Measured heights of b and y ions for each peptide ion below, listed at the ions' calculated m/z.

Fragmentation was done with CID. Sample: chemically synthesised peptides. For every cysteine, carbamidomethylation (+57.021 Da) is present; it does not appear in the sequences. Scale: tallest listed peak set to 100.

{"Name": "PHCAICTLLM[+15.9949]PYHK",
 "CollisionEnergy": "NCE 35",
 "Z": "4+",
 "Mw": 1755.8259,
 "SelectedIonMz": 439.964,
 "ms2": {"233.5970": [4, "b4(2+)"], "235.1190": [4, "b2"], "290.1390": [12, "b5(2+)"], "340.1845": [4, "y8(3+)"], "370.1544": [20, "b6(2+)"], "393.5281": [24, "y9(3+)"], "402.7073": [12, "y6(2+)"], "420.6782": [6, "b7(2+)"], "431.2227": [16, "y10(3+)"], "459.2493": [8, "y7(2+)"], "466.1867": [27, "b4"], "477.2202": [4, "b8(2+)"], "508.2454": [4, "y12(3+)"], "509.7731": [35, "y8(2+)"], "533.7623": [4, "b9(2+)"], "544.2878": [10, "y4"], "579.2708": [10, "b5"], "589.7885": [100, "y9(2+)"], "646.3305": [4, "y10(2+)"], "691.3232": [2, "y5"]}}

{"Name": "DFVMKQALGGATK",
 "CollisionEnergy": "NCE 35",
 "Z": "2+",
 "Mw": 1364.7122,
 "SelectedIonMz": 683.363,
 "ms2": {"248.1605": [5, "y2"], "263.1026": [34, "b2"], "319.1976": [2, "y3"], "362.1711": [34, "b3"], "376.2191": [7, "y4"], "410.7047": [2, "b7(2+)"], "433.2405": [27, "y5"], "437.2613": [10, "y9(2+)"], "493.2115": [7, "b4"], "495.7575": [1, "b9(2+)"], "502.7815": [22, "y10(2+)"], "524.2682": [2, "b10(2+)"], "546.3246": [21, "y6"], "552.3157": [48, "y11(2+)"], "559.7868": [1, "b11(2+)"], "610.3106": [3, "b12(2+)"], "617.3617": [47, "y7"], "621.3065": [3, "b5"], "625.8499": [100, "y12(2+)"], "745.4203": [54, "y8"], "749.3651": [12, "b6"], "820.4022": [8, "b7"], "873.5153": [61, "y9"], "933.4863": [10, "b8"], "990.5077": [5, "b9"], "1004.5557": [59, "y10"], "1047.5292": [2, "b10"], "1103.6241": [9, "y11"], "1118.5663": [6, "b11"], "1219.6140": [5, "b12"]}}

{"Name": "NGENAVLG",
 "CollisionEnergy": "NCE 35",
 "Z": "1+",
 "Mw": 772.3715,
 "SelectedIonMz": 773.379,
 "ms2": {"301.1143": [1, "b3"], "415.1572": [5, "b4"], "473.2718": [2, "y5"], "486.1943": [20, "b5"], "585.2627": [98, "b6"], "698.3468": [100, "b7"]}}

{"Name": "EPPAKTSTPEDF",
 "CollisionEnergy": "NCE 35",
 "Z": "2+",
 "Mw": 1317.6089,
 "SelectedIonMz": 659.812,
 "ms2": {"227.1026": [25, "b2"], "281.1132": [4, "y2"], "395.1925": [2, "b4"], "406.7111": [1, "b8(2+)"], "498.2376": [1, "y9(2+)"], "507.2086": [59, "y4"], "519.7587": [5, "b10(2+)"], "523.2875": [4, "b5"], "546.7640": [43, "y10(2+)"], "577.2722": [34, "b11(2+)"], "595.2904": [3, "y11(2+)"], "608.2562": [8, "y5"], "624.3351": [5, "b6"], "695.2883": [2, "y6"], "711.3672": [4, "b7"], "796.3359": [7, "y7"], "812.4149": [27, "b8"], "909.4677": [1, "b9"], "924.4309": [5, "y8"], "995.4680": [2, "y9"], "1038.5103": [3, "b10"], "1092.5208": [100, "y10"]}}

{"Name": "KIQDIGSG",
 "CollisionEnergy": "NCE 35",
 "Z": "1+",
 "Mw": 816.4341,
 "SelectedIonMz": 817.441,
 "ms2": {"242.1863": [4, "b2"], "333.1768": [1, "y4"], "370.2449": [14, "b3"], "448.2038": [2, "y5"], "485.2718": [39, "b4"], "576.2624": [10, "y6"], "598.3559": [100, "b5"], "655.3774": [21, "b6"], "689.3464": [11, "y7"], "742.4094": [37, "b7"]}}

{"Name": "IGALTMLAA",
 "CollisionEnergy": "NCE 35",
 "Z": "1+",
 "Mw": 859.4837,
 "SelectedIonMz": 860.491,
 "ms2": {"355.2340": [1, "b4"], "456.2816": [6, "b5"], "506.2643": [4, "y5"], "587.3221": [33, "b6"], "619.3484": [5, "y6"], "700.4062": [67, "b7"], "747.4069": [7, "y8"], "771.4433": [100, "b8"]}}

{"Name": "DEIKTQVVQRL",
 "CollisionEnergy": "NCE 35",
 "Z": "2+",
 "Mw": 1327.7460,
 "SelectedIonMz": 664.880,
 "ms2": {"245.0768": [2, "b2"], "288.2030": [10, "y2"], "358.1609": [9, "b3"], "407.7189": [1, "b7(2+)"], "416.2616": [26, "y3"], "422.2560": [1, "y7(2+)"], "457.2531": [4, "b8(2+)"], "486.2558": [35, "b4"], "515.3300": [51, "y4"], "521.2824": [2, "b9(2+)"], "542.8455": [50, "y9(2+)"], "587.3035": [21, "b5"], "599.3329": [29, "b10(2+)"], "607.3668": [9, "y10(2+)"], "614.3984": [31, "y5"], "715.3621": [9, "b6"], "742.4570": [45, "y6"], "814.4305": [21, "b7"], "843.5047": [100, "y7"], "913.4989": [15, "b8"], "971.5997": [6, "y8"], "1041.5575": [9, "b9"], "1084.6837": [2, "y9"]}}

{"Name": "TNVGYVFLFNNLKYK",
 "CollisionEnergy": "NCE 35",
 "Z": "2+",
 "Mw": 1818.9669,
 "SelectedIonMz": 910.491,
 "ms2": {"310.1761": [14, "y2"], "315.1663": [3, "b3"], "372.1878": [2, "b4"], "438.2711": [10, "y3"], "520.3004": [1, "y8(2+)"], "535.2511": [9, "b5"], "551.3552": [6, "y4"], "593.8346": [2, "y9(2+)"], "634.3195": [13, "b6"], "643.3688": [4, "y10(2+)"], "665.3981": [11, "y5"], "724.9005": [6, "y11(2+)"], "753.4112": [35, "y12(2+)"], "755.9062": [4, "b13(2+)"], "779.4410": [41, "y6"], "781.3879": [13, "b7"], "802.9454": [45, "y13(2+)"], "837.4379": [9, "b14(2+)"], "859.9669": [17, "y14(2+)"], "894.4720": [22, "b8"], "926.5094": [48, "y7"], "1039.5935": [47, "y8"], "1041.5404": [11, "b9"], "1155.5834": [4, "b10"], "1186.6619": [100, "y9"], "1269.6262": [6, "b11"], "1285.7303": [59, "y10"], "1382.7103": [21, "b12"], "1448.7937": [13, "y11"], "1505.8151": [27, "y12"], "1510.8053": [15, "b13"], "1604.8835": [4, "y13"], "1673.8687": [14, "b14"]}}

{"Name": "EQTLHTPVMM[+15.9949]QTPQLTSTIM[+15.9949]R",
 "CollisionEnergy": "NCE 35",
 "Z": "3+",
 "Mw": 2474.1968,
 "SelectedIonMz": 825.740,
 "ms2": {"258.1085": [1, "b2"], "322.1544": [3, "y2"], "359.1561": [3, "b3"], "419.2286": [1, "y7(2+)"], "435.2384": [4, "y3"], "453.7376": [2, "b8(2+)"], "472.2402": [3, "b4"], "483.2579": [2, "y8(2+)"], "531.7842": [44, "y9(2+)"], "536.2861": [5, "y4"], "582.3081": [8, "y10(2+)"], "592.7756": [5, "b10(2+)"], "609.2991": [3, "b5"], "623.3181": [23, "y5"], "646.3373": [4, "y11(2+)"], "656.8049": [6, "b11(2+)"], "707.3287": [57, "b12(2+)"], "710.3468": [6, "b6"], "719.8550": [10, "y12(2+)"], "724.3658": [27, "y6"], "755.8550": [7, "b13(2+)"], "785.3753": [11, "y13(2+)"], "807.3995": [52, "b7"], "834.9095": [1, "y14(2+)"], "837.4499": [14, "y7"], "876.4264": [20, "b15(2+)"], "883.4359": [5, "y15(2+)"], "906.4680": [9, "b8"], "926.9503": [18, "b16(2+)"], "933.9597": [4, "y16(2+)"], "965.5084": [6, "y8"], "970.4662": [10, "b17(2+)"], "1002.4892": [6, "y17(2+)"], "1020.9901": [5, "b18(2+)"], "1037.5084": [10, "b9"], "1059.0312": [2, "y18(2+)"], "1062.5612": [100, "y9"], "1077.5321": [4, "b19(2+)"], "1109.5551": [6, "y19(2+)"], "1151.0498": [8, "b20(2+)"], "1163.6089": [10, "y10"], "1173.5844": [2, "y20(2+)"], "1184.5438": [5, "b10"], "1291.6675": [5, "y11"], "1312.6024": [2, "b11"], "1413.6501": [17, "b12"]}}

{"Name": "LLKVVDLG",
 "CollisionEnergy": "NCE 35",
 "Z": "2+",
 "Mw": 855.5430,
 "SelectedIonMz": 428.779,
 "ms2": {"189.1234": [10, "y2"], "227.1754": [33, "b2"], "227.6730": [4, "b4(2+)"], "304.1503": [18, "y3"], "334.7207": [4, "b6(2+)"], "355.2704": [5, "b3"], "372.2367": [2, "y7(2+)"], "391.2627": [100, "b7(2+)"], "403.2187": [4, "y4"], "454.3388": [5, "b4"], "502.2871": [7, "y5"], "553.4072": [35, "b5"], "630.3821": [94, "y6"], "668.4341": [46, "b6"], "743.4662": [8, "y7"], "781.5182": [6, "b7"]}}